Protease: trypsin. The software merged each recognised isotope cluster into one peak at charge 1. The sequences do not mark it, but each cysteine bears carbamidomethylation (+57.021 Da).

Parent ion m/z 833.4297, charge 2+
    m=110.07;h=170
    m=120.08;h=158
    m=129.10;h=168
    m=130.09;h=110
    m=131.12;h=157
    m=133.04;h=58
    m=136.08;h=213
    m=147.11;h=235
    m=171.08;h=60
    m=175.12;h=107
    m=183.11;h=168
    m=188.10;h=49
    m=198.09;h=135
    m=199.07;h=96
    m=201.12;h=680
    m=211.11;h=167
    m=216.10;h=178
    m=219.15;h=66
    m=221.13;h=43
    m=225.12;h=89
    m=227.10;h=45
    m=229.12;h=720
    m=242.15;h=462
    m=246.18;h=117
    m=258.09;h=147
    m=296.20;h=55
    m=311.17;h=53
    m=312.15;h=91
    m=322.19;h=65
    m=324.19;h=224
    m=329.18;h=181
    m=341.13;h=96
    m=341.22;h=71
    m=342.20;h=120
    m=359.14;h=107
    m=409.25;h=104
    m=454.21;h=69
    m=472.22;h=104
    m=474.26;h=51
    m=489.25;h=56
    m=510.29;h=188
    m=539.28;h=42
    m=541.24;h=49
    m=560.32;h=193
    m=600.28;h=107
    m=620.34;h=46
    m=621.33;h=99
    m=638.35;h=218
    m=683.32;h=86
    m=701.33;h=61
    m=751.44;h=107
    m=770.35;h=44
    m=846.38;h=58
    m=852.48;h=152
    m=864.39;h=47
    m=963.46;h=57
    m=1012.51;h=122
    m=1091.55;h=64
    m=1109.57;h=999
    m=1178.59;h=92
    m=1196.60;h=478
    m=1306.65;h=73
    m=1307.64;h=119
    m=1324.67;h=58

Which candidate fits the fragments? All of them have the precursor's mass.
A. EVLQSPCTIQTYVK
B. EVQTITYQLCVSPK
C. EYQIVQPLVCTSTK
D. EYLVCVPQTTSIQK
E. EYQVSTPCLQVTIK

A; EVLQSPCTIQTYVK. Counting the matched b and y ions gives 13 for A, 3 for B, 1 for C, 1 for D and 1 for E.

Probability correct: 99%
Matched peaks: y1-H2O (129.10) | y1-NH3 (130.09) | C(cam) immonium (133.04) | Y immonium (136.08) | y1 (147.11) | internal QS-CO (188.10) | internal QS-H2O (198.09) | a2 (201.12) | b2-H2O (211.11) | internal QS (216.10) | b2 (229.12) | internal LQ (242.15) | y2 (246.18) | internal PC (258.09) | internal LQS-H2O (311.17) | b3-H2O (324.19) | internal LQS (329.18) | internal PCT-H2O (341.13) | internal VLQ (341.22) | b3 (342.20) | internal PCT (359.14) | y3 (409.25) | internal PCTI (472.22) | y4 (510.29) | b5-H2O (539.28) | internal PCTIQ (600.28) | y5-H2O (620.34) | y5-NH3 (621.33) | y5 (638.35) | internal PCTIQT (701.33) | y6 (751.44) | y7 (852.48) | y8 (1012.51) | y9-H2O (1091.55) | y9 (1109.57) | y10-H2O (1178.59) | y10 (1196.60) | y11-H2O (1306.65) | y11-NH3 (1307.64) | y11 (1324.67)